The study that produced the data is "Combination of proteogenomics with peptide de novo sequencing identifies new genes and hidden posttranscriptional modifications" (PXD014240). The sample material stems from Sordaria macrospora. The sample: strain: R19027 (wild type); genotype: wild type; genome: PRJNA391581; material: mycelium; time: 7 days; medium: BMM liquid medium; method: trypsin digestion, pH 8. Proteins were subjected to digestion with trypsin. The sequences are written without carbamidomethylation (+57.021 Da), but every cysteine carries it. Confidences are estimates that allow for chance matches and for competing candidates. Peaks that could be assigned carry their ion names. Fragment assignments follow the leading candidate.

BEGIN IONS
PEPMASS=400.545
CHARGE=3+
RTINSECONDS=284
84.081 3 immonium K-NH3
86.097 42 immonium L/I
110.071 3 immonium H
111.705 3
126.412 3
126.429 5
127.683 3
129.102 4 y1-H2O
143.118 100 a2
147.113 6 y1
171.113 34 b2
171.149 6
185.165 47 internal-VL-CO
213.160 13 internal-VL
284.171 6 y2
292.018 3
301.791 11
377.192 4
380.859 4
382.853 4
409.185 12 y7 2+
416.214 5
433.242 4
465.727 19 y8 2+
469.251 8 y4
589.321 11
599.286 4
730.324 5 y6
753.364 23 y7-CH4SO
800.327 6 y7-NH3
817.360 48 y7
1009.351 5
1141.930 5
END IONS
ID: AVVLSNM[Oxidation]GQHK (confidence 99%)
Modifications: oxidation on M7
Protein match: CNH domain-containing protein (SMACR_02300, A0A8S9A1D7)
Location: 876-886
Organism: Sordaria macrospora